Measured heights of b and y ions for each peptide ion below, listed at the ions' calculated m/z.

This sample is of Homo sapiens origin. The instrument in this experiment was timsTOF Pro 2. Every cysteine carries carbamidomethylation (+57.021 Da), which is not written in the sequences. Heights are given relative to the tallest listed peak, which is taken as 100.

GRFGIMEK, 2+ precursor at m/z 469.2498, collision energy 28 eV
276.1554 [55] <y2>
407.1959 [35] <y3>
418.2197 [40] <b4>
520.2800 [32] <y4>
531.3038 [100] <b5>
577.3014 [14] <y5>
662.3443 [72] <b6>
724.3698 [26] <y6>
791.3869 [55] <b7>

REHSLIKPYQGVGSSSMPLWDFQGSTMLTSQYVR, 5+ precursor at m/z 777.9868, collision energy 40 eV
432.7561 [43] <b7²⁺>
433.7402 [41] <y7²⁺>
437.2507 [49] <y3>
565.3093 [43] <y4>
623.3260 [34] <b5>
652.3413 [35] <y5>
655.3542 [35] <b11²⁺>
704.8884 [36] <b12²⁺>
736.4100 [34] <b6>
753.3890 [39] <y6>
820.4312 [62] <b15²⁺>
863.9472 [65] <b16²⁺>
864.5050 [40] <b7>
866.4730 [61] <y7>
909.9276 [53] <y15²⁺>
929.4674 [34] <b17²⁺>
961.5578 [34] <b8>
977.9938 [32] <b18²⁺>
997.5135 [100] <y8>
1014.9960 [47] <y17²⁺>
1034.5359 [51] <b19²⁺>
1098.5612 [38] <y9>
1167.5483 [26] <y20²⁺>
1185.0890 [36] <b21²⁺>
1185.5933 [52] <y10>
1242.6147 [52] <y11>
1258.6232 [47] <b22²⁺>
1370.6732 [21] <y12>

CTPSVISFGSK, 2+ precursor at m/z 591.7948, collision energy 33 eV
262.0856 [23] <b2>
291.1663 [32] <y3>
438.2347 [15] <y4>
446.1704 [23] <b4>
525.2667 [34] <y5>
638.3508 [42] <y6>
737.4192 [22] <y7>
824.4512 [20] <y8>
921.5040 [100] <y9>
1022.5517 [26] <y10>

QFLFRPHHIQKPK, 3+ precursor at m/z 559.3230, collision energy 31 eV
244.1656 [47] <y2>
372.2605 [83] <y3>
375.7347 [65] <y6²⁺>
500.3191 [70] <y4>
570.8411 [67] <y9²⁺>
613.4032 [54] <y5>
644.3753 [58] <y10²⁺>
652.8542 [59] <b10²⁺>
692.3879 [76] <b5>
700.9173 [100] <y11²⁺>
750.4621 [33] <y6>
765.4280 [53] <b12²⁺>
774.4515 [43] <y12²⁺>
887.5210 [28] <y7>
926.4995 [30] <b7>
984.5738 [31] <y8>
1063.5585 [30] <b8>
1176.6425 [7] <b9>
1304.7010 [30] <b10>